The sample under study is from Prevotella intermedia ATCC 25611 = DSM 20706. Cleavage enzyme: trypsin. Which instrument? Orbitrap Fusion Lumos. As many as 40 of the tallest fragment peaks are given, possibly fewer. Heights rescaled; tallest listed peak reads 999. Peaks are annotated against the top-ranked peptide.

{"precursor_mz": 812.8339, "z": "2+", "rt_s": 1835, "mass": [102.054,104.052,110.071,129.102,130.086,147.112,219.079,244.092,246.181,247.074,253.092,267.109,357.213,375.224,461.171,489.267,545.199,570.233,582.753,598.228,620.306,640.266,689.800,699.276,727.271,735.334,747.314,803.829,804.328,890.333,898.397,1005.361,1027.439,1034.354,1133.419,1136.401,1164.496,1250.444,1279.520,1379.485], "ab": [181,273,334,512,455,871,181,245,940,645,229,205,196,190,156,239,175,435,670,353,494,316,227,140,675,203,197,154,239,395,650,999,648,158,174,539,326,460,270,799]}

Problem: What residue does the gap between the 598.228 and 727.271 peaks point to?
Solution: A difference of 129.043 is observed; it matches glutamate (E), residue mass 129.043.

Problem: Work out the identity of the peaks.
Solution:
ion	m/z
b8	1005.361
y2	246.181
y1	147.112
b11	1379.485
b6	727.271
y9(2+)	582.753
y7	898.397
y8	1027.439
b2	247.074
b9	1136.401
y1-H2O	129.102
y5	620.306
b10	1250.444
y1-NH3	130.086
a5	570.233
b7	890.333
b5	598.228
imm H	110.071
y9	1164.496
y10(2+)	640.266
imm M	104.052
y10	1279.520
internal NE	244.092
y4	489.267
prec-NH3(2+)	804.328
internal DH	253.092
y11(2+)	689.800
internal HE	267.109
y6	735.334
y12(2+)	747.314
y3-H2O	357.213
y3	375.224
a2	219.079
imm E	102.054
internal DHEY	545.199
b4	461.171
prec-H2O(2+)	803.829
a6	699.276

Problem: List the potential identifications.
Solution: MDVDHEYDMNEVK
Assignment confidence: 99%

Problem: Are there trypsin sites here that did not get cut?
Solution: The peptide contains none.

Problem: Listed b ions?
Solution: b2, b4, b5, b6, b7, b8, b9, b10 and b11.

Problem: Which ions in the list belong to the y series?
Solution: y1, y2, y3, y4, y5, y6, y7, y8, y9, y10, y11 and y12.